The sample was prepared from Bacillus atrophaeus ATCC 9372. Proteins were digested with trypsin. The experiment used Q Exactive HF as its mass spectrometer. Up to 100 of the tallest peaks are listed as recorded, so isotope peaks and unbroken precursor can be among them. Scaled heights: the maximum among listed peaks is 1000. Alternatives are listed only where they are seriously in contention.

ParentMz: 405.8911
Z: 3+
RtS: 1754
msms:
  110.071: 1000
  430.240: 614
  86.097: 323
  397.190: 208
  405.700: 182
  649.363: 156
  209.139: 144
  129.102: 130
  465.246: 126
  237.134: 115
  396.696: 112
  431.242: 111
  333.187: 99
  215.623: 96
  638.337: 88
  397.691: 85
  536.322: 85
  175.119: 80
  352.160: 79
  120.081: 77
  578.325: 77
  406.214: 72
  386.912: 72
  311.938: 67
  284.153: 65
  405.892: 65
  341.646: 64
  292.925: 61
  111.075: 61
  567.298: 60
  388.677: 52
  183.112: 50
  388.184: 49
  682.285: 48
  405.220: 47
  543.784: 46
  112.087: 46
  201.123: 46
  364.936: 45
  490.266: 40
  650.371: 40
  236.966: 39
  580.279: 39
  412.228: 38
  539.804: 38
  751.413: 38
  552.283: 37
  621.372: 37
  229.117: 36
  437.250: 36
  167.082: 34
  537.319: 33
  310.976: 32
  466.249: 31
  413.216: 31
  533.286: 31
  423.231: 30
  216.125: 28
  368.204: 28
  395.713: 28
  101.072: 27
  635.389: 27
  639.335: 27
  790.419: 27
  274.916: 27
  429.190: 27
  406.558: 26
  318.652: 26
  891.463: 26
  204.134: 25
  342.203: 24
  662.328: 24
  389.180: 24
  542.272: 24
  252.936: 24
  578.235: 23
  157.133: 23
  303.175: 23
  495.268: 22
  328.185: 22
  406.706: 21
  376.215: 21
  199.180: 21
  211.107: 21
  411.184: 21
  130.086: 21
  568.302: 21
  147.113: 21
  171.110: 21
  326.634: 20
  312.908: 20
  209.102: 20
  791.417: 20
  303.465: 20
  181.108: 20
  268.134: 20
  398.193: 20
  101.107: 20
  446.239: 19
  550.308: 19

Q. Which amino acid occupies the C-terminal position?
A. R, that is, arginine.

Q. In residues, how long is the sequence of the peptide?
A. A total of 11 residues.

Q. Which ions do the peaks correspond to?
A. [(175.119, "y1"), (333.187, "y3"), (430.240, "y4"), (215.623, "y4^2"), (567.298, "y5"), (284.153, "y5^2"), (638.337, "y6"), (751.413, "y7"), (376.215, "y7^2"), (490.266, "y9^2"), (539.804, "y10^2"), (237.134, "b2"), (352.160, "b3"), (465.246, "b4"), (578.325, "b5"), (649.363, "b6"), (412.228, "y4-H2O"), (413.216, "y4-NH3"), (209.139, "a2"), (437.250, "a4"), (621.372, "a6"), (405.892, "precursor^3"), (181.108, "int. AH-CO"), (201.123, "int. DI-CO"), (209.102, "int. AH"), (229.117, "int. DI"), (328.185, "int. VDI"), (342.203, "int. DII"), (86.097, "immonium L/I"), (110.071, "immonium H"), (112.087, "immonium R-NH3"), (111.075, "immonium H 13C"), (216.125, "y4^2 13C"), (431.242, "y4 13C"), (466.249, "b4 13C"), (568.302, "y5 13C"), (639.335, "y6 13C"), (650.371, "b6 13C")]

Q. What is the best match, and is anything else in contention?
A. HVDIIAHPTGR
Posterior probability: 0.99

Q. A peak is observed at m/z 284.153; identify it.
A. The ion at m/z 284.153 is y5^2, corresponding to the last 5 residues (HPTGR), charge 2+.

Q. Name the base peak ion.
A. Peak m/z 110.071 -> immonium H: the immonium ion of histidine.

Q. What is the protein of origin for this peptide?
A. DNA-directed DNA polymerase (BATR1942_12055, A0ABN3ZF81), residues 459 to 469.

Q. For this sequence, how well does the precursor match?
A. Theoretical m/z 405.8913; mass error -0.4 ppm.